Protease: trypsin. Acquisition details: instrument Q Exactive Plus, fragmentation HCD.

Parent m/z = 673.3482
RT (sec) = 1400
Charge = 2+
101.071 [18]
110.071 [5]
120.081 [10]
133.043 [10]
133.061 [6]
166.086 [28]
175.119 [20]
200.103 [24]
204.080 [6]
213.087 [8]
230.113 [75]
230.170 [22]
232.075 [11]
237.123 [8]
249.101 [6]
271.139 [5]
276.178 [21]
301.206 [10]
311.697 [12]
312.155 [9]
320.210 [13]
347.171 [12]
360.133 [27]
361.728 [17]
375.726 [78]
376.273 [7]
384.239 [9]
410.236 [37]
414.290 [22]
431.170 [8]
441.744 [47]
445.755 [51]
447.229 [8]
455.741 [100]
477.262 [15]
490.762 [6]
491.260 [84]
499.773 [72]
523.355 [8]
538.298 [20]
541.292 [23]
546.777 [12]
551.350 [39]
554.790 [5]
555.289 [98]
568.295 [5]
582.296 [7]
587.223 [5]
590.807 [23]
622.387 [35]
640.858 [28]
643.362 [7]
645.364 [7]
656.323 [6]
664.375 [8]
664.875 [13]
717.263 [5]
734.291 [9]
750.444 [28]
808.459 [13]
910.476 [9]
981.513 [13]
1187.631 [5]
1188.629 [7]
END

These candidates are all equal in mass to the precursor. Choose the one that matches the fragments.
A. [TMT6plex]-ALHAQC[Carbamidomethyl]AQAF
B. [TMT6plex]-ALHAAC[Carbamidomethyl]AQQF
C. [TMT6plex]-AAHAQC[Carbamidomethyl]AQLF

Select A ([TMT6plex]-ALHAQC[Carbamidomethyl]AQAF). b and y ions matched: 14 for A, 6 for B and 3 for C.

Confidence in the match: 99%
Peak assignments: 101.071 Imm-Q, 110.071 Imm-H, 120.081 Imm-F, 133.043 Imm-C(cam), 166.086 y1, 200.103 int AQ, 204.080 int C[Carbamidomethyl]A-CO, 230.170 tag ion, 232.075 int C[Carbamidomethyl]A, 237.123 y2, 271.139 int AQA, 301.206 b1, 347.171 y3-H2O, 360.133 int AQC[Carbamidomethyl], 375.726 b5++, 414.290 b2, 431.170 int AQC[Carbamidomethyl]A, 447.229 b6-NH3++, 455.741 b6++, 491.260 b7++, 523.355 a3, 546.777 b8-NH3++, 551.350 b3, 555.289 b8++, 582.296 b9-NH3++, 590.807 b9++, 622.387 b4, 750.444 b5, 910.476 b6, 981.513 b7